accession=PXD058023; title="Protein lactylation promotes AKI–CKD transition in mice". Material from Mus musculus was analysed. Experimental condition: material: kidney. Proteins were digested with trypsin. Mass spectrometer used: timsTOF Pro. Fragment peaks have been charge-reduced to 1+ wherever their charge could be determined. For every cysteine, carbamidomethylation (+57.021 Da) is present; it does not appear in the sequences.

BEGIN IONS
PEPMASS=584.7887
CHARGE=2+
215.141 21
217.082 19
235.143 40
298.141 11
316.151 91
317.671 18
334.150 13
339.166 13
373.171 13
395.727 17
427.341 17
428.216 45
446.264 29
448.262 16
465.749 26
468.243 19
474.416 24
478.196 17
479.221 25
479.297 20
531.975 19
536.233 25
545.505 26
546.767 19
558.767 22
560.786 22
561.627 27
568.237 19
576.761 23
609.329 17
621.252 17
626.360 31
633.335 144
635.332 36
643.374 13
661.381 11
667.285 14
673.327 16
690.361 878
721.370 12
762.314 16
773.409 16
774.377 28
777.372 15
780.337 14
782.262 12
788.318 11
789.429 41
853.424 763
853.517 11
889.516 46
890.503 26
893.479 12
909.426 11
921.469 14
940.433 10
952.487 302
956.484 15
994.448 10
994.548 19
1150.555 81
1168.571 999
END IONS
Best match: SEVYGPM[+15.9949]K[+86.0368]R (confidence 90%)
Mods: oxidation on M7 and hydroxyisobutyrylation on K8
Mass error: +2.9 ppm
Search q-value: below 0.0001
From protein: Aminopeptidase N (Anpep, P97449)
Protein's organism: Mus musculus
Neutral mass: 1167.563 Da
Order not fixed by the main ion series: S1-E2, P6-M7
Peak annotations: 633.335 is y4, 690.361 is y5 +G, 853.424 is y6 +Y, 952.487 is y7 +V, 217.082 is b2 +SE, 316.151 is b3 +V, 479.221 is b4 +Y, 536.233 is b5 +G, 780.337 is b7 +PM[+15.9949], 994.448 is b8 +K[+86.0368], 626.360 is y5-64, 673.327 is y5-17, 789.429 is y6-64, 468.243 is y7-17^2, 298.141 is b3-18, 762.314 is b7-18, 1168.571 is prec